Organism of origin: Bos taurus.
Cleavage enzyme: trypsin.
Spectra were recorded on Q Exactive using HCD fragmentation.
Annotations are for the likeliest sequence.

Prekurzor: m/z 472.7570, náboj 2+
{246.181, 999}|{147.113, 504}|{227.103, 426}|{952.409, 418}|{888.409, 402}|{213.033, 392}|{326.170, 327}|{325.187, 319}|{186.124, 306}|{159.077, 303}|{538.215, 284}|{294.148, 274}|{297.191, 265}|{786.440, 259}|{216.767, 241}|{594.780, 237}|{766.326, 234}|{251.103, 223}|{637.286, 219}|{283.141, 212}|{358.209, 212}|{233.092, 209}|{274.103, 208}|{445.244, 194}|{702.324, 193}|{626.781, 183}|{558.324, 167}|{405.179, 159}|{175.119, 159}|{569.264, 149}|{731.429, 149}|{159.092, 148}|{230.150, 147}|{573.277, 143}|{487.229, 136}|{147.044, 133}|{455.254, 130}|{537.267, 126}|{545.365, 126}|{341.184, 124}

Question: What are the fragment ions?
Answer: y1 at 147.113, b2 at 159.077, b3 at 274.103, y3-NH3 at 341.184, y3 at 358.209, y4 at 445.244, y5 at 558.324, y7 at 786.440

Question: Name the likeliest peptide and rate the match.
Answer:
1. SADLLSPNK, 0.99
Probable second peptide in the scan: YDGKWEVDEM(ox)K [z=3] - y2 at 294.148, y4 at 538.215, y5 at 637.286, y6 at 766.326, y7 at 952.409